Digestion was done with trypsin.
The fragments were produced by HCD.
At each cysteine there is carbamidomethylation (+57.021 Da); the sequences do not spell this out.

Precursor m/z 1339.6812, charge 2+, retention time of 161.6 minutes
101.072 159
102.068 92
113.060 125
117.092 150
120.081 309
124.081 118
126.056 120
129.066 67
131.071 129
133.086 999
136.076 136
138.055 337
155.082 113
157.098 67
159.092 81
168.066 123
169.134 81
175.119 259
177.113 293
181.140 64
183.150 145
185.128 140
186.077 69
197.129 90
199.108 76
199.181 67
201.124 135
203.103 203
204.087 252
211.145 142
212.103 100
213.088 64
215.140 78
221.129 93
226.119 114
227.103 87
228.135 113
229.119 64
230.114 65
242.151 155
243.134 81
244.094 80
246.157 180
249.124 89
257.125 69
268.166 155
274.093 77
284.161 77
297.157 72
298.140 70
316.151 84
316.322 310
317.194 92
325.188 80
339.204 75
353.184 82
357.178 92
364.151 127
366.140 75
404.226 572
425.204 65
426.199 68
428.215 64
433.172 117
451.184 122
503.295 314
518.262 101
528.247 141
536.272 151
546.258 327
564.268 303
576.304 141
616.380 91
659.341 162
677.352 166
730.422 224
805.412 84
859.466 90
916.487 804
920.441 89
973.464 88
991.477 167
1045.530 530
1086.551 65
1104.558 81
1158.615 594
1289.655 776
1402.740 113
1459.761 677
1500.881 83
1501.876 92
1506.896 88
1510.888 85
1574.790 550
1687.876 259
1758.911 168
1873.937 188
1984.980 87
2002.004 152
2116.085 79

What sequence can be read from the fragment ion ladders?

The precursor at m/z 1339.6812, charge 2+, has a neutral mass of 2677.348 Da.

y series read C-terminus first; origin at water plus a proton (19.018):
y1 175.119: +156.101 = R
y2 246.157: +71.038 = A
y3 317.194: +71.037 = A
y4 404.226: +87.032 = S
y5 503.295: +99.069 = V
y6 616.380: +113.085 = L/I
y7 730.422: +114.042 = N
y8 859.466: +129.044 = E
y9 916.487: +57.021 = G
y10 1045.530: +129.043 = E
y11 1158.615: +113.085 = L/I
y12 1289.655: +131.040 = M
y13 1402.740: +113.085 = L/I
y14 1459.761: +57.021 = G
y15 1574.790: +115.029 = D
y16 1687.876: +113.086 = L/I
y17 1758.911: +71.035 = A
y18 1873.937: +115.026 = D
y19 2002.004: +128.067 = Q
Subtracting the last y ion from MH+: 676.35 = residues left unassigned

b series, N-terminal end first, starting from the mass of a proton (1.007):
b2 249.124: +248.117 = perhaps F + T (order unknown)
b3 364.151: +115.027 = D
b4 451.184: +87.033 = S
b5 564.268: +113.084 = L/I
b6 677.352: +113.084 = L/I
b7 805.412: +128.060 = Q
b8 920.441: +115.029 = D
b9 991.477: +71.036 = A
b10 1104.558: +113.081 = L/I

The steps fix <gap 248.117>DSLLQDALDGLMLEGENLVSAAR, where a mass stands for residues that they leave open. L stands for leucine or isoleucine, which have the same mass.

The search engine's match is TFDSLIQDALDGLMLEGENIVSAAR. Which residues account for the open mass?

- TF: calculated 248.116, observed 248.117
Calculated mass 2677.327 Da; observed 2677.348 Da.

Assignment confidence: 0.99
Annotated peaks: y1 (175.12), y2 (246.16), y3 (317.19), y4 (404.23), y5 (503.30), y6 (616.38), y7 (730.42), y8 (859.47), y9 (916.49), y10 (1045.53), y11 (1158.62), y12 (1289.66), y13 (1402.74), y14 (1459.76), y15 (1574.79), y16 (1687.88), y17 (1758.91), y18 (1873.94), y19 (2002.00), b2 (249.12), b3 (364.15), b4 (451.18), b5 (564.27), b6 (677.35), b7 (805.41), b8 (920.44), b9 (991.48), b10 (1104.56), y19-NH3 (1984.98), b4-H2O (433.17), b5-H2O (546.26), b6-H2O (659.34), b9-H2O (973.46), b10-H2O (1086.55), a2 (221.13), a5 (536.27), int. AL (185.13), int. SL (201.12), int. SAA-H2O (212.10), int. LE-CO (215.14), int. NI (228.14), int. LD (229.12), int. SAA (230.11), int. IQ (242.15), int. LE (243.13), int. QD (244.09), int. DSL-H2O (298.14), int. DSL (316.15), int. IQD (357.18), int. IQDA (428.22), imm(Q) (101.07), imm(F) (120.08)